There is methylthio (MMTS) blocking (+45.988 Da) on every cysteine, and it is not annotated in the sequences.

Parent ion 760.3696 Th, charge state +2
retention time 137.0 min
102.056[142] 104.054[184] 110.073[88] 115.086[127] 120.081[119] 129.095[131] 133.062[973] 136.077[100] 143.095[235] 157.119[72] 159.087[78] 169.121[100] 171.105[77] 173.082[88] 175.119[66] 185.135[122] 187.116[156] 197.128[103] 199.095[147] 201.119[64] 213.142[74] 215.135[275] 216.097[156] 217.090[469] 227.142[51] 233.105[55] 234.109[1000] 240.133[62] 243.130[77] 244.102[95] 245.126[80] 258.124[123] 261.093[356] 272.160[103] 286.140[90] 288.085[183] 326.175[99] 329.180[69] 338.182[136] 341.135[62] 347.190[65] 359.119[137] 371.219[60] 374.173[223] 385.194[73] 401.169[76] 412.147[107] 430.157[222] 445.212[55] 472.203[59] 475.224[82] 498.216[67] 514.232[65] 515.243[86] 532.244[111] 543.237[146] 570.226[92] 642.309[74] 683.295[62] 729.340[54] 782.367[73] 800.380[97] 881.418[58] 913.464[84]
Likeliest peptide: AADGDIVSAIMEITN (99%)
Modifications: none; Calculated monoisotopic mass: 1518.7236 Da; Error: +0.7 ppm; Backbone bonds with an ion: 9 of 14; Residues whose order the peaks leave open: A1-D5, M11-E12
Peak labels:
102.056[142] [Imm-E] 104.054[184] [Imm-M] 110.073[88] [?] 115.086[127] [a2] 120.081[119] [?] 129.095[131] [?] 133.062[973] [y1] 136.077[100] [?] 143.095[235] [?] 157.119[72] [?] 159.087[78] [?] 169.121[100] [?] 171.105[77] [?] 173.082[88] [?] 175.119[66] [?] 185.135[122] [?] 187.116[156] [?] 197.128[103] [?] 199.095[147] [?] 201.119[64] [?] 213.142[74] [?] 215.135[275] [?] 216.097[156] [y2-H2O] 217.090[469] [?] 227.142[51] [?] 233.105[55] [?] 234.109[1000] [y2] 240.133[62] [?] 243.130[77] [?] 244.102[95] [?] 245.126[80] [?] 258.124[123] [?] 261.093[356] [?] 272.160[103] [int. SAI] 286.140[90] [int. GDI] 288.085[183] [int. DGD] 326.175[99] [?] 329.180[69] [y3-H2O] 338.182[136] [?] 341.135[62] [?] 347.190[65] [y3] 359.119[137] [int. ADGD] 371.219[60] [?] 374.173[223] [int. IME] 385.194[73] [?] 401.169[76] [int. DGDI] 412.147[107] [b5-H2O] 430.157[222] [b5] 445.212[55] [int. AIME] 472.203[59] [?] 475.224[82] [int. MEIT] 498.216[67] [?] 514.232[65] [?] 515.243[86] [a6] 532.244[111] [?] 543.237[146] [b6] 570.226[92] [?] 642.309[74] [b7] 683.295[62] [?] 729.340[54] [b8] 782.367[73] [b9-H2O] 800.380[97] [b9] 881.418[58] [?] 913.464[84] [b10]

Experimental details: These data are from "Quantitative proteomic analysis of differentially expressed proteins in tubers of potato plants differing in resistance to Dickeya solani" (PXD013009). Sampled organism(s): Solanum tuberosum. The protease here was trypsin. These spectra were measured on Q Exactive.